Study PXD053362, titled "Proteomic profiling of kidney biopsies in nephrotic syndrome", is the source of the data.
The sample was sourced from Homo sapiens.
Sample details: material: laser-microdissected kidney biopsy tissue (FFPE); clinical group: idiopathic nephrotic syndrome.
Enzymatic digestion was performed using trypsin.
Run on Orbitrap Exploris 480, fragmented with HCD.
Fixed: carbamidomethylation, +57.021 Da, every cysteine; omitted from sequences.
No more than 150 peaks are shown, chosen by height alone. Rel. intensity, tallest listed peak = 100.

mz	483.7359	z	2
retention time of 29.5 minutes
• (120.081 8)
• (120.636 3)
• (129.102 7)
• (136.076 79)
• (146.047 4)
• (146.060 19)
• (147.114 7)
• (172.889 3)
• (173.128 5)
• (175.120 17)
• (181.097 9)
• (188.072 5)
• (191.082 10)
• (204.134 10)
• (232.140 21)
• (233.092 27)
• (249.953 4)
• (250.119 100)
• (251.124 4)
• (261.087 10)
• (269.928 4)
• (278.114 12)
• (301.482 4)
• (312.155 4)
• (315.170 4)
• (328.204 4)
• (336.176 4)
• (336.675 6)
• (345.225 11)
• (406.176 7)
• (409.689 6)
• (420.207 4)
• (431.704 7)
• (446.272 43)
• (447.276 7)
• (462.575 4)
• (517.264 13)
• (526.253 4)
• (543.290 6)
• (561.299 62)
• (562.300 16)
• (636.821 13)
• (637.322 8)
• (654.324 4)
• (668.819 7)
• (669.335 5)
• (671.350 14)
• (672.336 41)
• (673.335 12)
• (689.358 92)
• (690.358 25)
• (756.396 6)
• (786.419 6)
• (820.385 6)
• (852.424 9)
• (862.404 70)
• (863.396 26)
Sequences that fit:
1. NYQDTIGR | very strong, 99%
PTMs: none; Mass error: +0.6 ppm; Termini: one end was not made by the enzyme; Stretches of unproven order: none
Fragment assignments: immonium Y = 136.076; y1 = 175.120; y2 = 232.140; a2 = 250.119; a2 M+1 = 251.124; b2-NH3 = 261.087; b2 = 278.114; y6-H2O 2+ = 336.176; y3 = 345.225; b3 = 406.176; y4 = 446.272; y4 M+1 = 447.276; y5-H2O = 543.290; y5 = 561.299; y5 M+1 = 562.300; y6-H2O = 671.350; y6-NH3 = 672.336; y6-NH3 M+1 = 673.335; y6 = 689.358; y6 M+1 = 690.358; y7 = 852.424